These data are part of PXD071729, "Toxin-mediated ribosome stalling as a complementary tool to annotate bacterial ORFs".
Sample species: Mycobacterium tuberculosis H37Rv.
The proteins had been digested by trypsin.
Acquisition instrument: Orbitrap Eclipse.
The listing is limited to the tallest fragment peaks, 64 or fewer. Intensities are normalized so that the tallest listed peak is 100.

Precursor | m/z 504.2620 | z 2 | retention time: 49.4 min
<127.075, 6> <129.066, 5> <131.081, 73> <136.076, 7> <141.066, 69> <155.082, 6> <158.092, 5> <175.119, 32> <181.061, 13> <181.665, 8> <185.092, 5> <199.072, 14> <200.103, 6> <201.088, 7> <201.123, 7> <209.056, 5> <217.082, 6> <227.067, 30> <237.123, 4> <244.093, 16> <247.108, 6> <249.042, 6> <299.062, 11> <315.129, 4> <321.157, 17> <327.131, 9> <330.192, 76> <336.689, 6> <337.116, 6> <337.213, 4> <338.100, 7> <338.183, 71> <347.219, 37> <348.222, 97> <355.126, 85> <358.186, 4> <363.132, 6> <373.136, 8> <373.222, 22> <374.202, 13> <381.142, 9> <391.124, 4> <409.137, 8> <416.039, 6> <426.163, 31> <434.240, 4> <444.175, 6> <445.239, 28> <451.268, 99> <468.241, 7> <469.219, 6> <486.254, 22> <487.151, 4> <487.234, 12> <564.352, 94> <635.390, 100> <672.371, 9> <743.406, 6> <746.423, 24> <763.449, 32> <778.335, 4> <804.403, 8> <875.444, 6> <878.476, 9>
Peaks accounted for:
| m/z | ion |
|---|---|
| 175.12 | y1 |
| 338.18 | y2 |
| 451.27 | y3 |
| 564.35 | y4 |
| 635.39 | y5 |
| 763.45 | y6 |
| 878.48 | y7 |
| 373.14 | b3 |
| 444.18 | b4 |
| 158.09 | y1-NH3 |
| 321.16 | y2-NH3 |
| 434.24 | y3-NH3 |
| 746.42 | y6-NH3 |
| 227.07 | b2-H2O |
| 355.13 | b3-H2O |
| 426.16 | b4-H2O |
| 217.08 | a2 |
| 200.10 | internal-QA |
| 244.09 | internal-DQ |
| 315.13 | internal-DQA |
| 136.08 | immonium Y |
Assignment: EDQALIYR
Confidence: secure, 99%
Bonds covered: 7 of 7 | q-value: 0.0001 | Source protein: 3-hydroxyacyl-thioester dehydratase Y (htdY, I6YBZ8) | Protein positions: 175-182 | Observed mass: 1006.509 Da